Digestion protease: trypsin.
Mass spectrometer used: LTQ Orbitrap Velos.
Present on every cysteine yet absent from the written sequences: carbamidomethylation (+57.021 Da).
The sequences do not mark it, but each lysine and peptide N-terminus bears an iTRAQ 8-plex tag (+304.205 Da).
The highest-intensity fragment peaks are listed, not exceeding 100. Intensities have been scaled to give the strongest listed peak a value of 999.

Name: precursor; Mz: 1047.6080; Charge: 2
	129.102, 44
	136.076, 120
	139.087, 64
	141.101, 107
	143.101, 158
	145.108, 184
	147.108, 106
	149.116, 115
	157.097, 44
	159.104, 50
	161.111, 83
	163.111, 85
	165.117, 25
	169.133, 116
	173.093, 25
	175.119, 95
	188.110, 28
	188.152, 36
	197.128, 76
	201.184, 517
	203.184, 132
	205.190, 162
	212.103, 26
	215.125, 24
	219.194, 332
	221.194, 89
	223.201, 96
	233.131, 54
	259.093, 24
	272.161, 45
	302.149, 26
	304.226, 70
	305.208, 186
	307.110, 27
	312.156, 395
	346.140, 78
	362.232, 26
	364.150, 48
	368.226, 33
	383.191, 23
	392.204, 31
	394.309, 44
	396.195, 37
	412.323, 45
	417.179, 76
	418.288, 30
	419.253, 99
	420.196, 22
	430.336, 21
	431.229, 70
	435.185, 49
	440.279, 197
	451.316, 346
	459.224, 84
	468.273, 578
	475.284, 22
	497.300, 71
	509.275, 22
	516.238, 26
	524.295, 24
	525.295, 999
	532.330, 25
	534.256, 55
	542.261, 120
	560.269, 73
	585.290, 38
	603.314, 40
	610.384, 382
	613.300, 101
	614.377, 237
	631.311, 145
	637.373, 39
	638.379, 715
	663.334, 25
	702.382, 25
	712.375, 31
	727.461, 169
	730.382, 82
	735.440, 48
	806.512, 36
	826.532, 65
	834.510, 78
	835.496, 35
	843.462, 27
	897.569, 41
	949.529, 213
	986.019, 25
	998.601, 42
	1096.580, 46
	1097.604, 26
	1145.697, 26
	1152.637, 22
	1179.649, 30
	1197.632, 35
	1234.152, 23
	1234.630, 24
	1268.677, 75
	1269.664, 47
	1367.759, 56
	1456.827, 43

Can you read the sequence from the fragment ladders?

The precursor at m/z 1047.6080 with charge 2+ has a neutral mass of 2093.201 Da.

We read the y series from the C-terminus, starting from water plus a proton (19.018):
y1 451.316: +432.298 = K(+304.21)
y2 614.377: +163.061 = Y
y3 727.461: +113.084 = L/I
y4 826.532: +99.071 = V
y5 897.569: +71.037 = A
y6 998.601: +101.032 = T
y? 1456.827: +458.226 = an unassigned stretch
Last y ion to MH+: 637.38 = an unassigned stretch

The b series goes from the N-terminus, and its starting value is a proton (1.007):
b1 468.273: +467.266 = Y with the terminal +304.21
b2 525.295: +57.022 = G
b3 638.379: +113.084 = L/I
b4 735.440: +97.061 = P
b5 834.510: +99.070 = V
b6 949.529: +115.019 = D
b7 1096.580: +147.051 = F
b8 1197.632: +101.052 = T
b9 1268.677: +71.045 = A
b10 1367.759: +99.082 = V
Step from the last b ion to MH+ less water: 708.44 = an unassigned stretch

Peptide matched to the spectrum: YGLPVDFTAVLYK, computed mass 2093.202 Da. These steps cannot tell L from I.

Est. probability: 99%
Ions assigned: Imm-Y at 136.076; internal-PV-CO at 169.133; internal-TA at 173.093; internal-PV at 197.128; internal-TAV at 272.161; internal-PVD at 312.156; internal-DFT-H2O at 346.140; internal-DFT at 364.150; internal-DFTA at 435.185; a1 at 440.279; y1 at 451.316; internal-PVDF at 459.224; b1 at 468.273; a2 at 497.300; b2 at 525.295; internal-PVDFT at 560.269; a3 at 610.384; y2 at 614.377; b3 at 638.379; y3 at 727.461; b4 at 735.440; y4 at 826.532; b5 at 834.510; y5 at 897.569; b6 at 949.529; y6 at 998.601; b7 at 1096.580; y7 at 1145.697; b8 at 1197.632; b9 at 1268.677; b10 at 1367.759; y10 at 1456.827